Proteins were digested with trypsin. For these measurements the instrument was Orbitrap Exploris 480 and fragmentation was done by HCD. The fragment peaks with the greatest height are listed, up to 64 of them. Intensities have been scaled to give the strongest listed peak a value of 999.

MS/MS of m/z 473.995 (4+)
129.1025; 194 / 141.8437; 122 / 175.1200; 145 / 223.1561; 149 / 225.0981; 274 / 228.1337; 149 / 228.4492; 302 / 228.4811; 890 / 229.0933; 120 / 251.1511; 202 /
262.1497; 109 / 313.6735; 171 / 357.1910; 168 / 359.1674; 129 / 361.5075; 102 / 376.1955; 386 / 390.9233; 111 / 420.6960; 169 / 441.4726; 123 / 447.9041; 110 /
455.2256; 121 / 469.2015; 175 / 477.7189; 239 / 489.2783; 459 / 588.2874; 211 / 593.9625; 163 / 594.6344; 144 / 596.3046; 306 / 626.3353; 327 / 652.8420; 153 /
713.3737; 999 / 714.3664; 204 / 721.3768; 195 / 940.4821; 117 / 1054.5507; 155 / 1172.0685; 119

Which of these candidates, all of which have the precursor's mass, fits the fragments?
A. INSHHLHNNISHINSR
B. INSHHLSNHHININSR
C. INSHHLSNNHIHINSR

A: INSHHLHNNISHINSR. Series b and y, matched ions: 15 for A, 9 for B and 11 for C.

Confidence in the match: 99%
Ion assignments:
175.1200: y1
223.1561: int. HL-CO
225.0981: int. SH
228.1337: b2
229.0933: int. NN
251.1511: int. HL
262.1497: y2
313.6735: y5++
357.1910: y6++
359.1674: y3-NH3
376.1955: y3
489.2783: y4
593.9625: y15+++
596.3046: y10++
626.3353: y5
652.8420: y11++
713.3737: y6
721.3768: y12++
940.4821: y8
1054.5507: y9